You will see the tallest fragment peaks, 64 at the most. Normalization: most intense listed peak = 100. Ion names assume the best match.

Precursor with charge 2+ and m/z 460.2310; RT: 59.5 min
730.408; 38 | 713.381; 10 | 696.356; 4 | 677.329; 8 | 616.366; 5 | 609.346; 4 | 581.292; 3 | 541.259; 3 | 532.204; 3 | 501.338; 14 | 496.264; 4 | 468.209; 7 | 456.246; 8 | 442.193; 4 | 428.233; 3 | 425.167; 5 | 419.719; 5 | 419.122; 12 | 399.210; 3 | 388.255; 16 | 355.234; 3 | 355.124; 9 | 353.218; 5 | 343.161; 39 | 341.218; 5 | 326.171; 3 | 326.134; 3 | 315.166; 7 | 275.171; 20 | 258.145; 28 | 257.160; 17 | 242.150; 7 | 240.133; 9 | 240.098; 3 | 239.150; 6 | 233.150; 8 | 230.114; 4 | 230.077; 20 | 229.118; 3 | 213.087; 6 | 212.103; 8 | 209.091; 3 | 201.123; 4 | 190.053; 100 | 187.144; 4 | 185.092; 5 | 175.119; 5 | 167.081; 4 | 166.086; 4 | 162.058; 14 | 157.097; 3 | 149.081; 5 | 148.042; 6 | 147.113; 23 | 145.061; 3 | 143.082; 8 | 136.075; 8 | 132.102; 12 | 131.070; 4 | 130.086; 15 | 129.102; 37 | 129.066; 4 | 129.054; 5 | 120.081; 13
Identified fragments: 147.113 y1, 275.171 y2, 388.255 y3, 501.338 y4, 616.366 y5, 730.408 y6, 190.053 b1, 419.122 b3, 532.204 b4, 129.102 y1-H2O, 130.086 y1-NH3, 257.160 y2-H2O, 258.145 y2-NH3, 713.381 y6-NH3, 240.098 b2-CH4SO, 355.124 b3-CH4SO, 468.209 b4-CH4SO, 581.292 b5-CH4SO, 162.058 a1, 428.233 prec-CH4SO 2+, 201.123 internal-DL-CO, 229.118 internal-DL, 230.077 internal-ND, 242.150 internal-LQ, 343.161 internal-NDL, 355.234 internal-LLQ, 456.246 internal-NDLL
Likeliest peptide: [Acetyl]-M[Oxidation]NDLLQK
Estimated probability: 99%
Formula: C38H66N10O14S
Precursor error: -0.7 ppm
Cleavages seen: 6 of 6
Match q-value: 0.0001
Measured neutral mass: 918.447 Da
Residues the ladder does not order: none

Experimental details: The sample under study is from Marchantia polymorpha. Protease for the digest: trypsin. Instrument and fragmentation method: Orbitrap Exploris 480, HCD.